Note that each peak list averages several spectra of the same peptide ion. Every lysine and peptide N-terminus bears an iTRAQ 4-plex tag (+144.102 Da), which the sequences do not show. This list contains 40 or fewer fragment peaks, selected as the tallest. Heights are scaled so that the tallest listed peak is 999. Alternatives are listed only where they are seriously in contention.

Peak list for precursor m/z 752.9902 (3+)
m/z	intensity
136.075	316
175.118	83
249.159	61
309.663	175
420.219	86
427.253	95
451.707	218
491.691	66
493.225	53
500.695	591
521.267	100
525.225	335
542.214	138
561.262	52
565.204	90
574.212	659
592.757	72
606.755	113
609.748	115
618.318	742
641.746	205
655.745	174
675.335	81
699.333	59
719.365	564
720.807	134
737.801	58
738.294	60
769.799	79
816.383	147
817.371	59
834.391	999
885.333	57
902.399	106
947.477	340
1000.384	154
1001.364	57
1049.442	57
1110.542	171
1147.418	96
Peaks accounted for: y1 +R at 175.118 | y4 +SAS at 420.219 | y5 +T at 521.267 | y6 +P at 618.318 | y6^2+ at 309.663 | y7 +T at 719.365 | y8 +D at 834.391 | y9 +L at 947.477 | y10 +Y at 1110.542 | b8 at 1000.384 | b8^2+ at 500.695 | b9 +M(+15.99) at 1147.418 | b9^2+ at 574.212 | b10^2+ +Y at 655.745 | b12^2+ +LD at 769.799 | y8-H2O at 816.383 | y8-NH3 at 817.371 | b3-H2O at 427.253 | b8-H3PO4 at 902.399 | b8-H3PO4^2+ at 451.707 | b8-H2O^2+ at 491.691 | b9-H3PO4 at 1049.442 | b9-H3PO4^2+ at 525.225 | b9-H2O^2+ at 565.204 | b10-H3PO4^2+ at 606.755 | b12-H3PO4^2+ at 720.807 | internal-YLDT at 493.225 | immonium Y at 136.075
Best candidate: RGSGS(+79.97)SEDM(+15.99)YLDTPTSASR - low; alternatively RGSGSS(+79.97)EDM(+15.99)YLDTPTSASR - very low; alternatively RGS(+79.97)GSSEDM(+15.99)YLDTPTSASR - very low
Same sequence; the site is what is uncertain.

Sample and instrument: organism=Mus musculus. Fragmentation technique: HCD.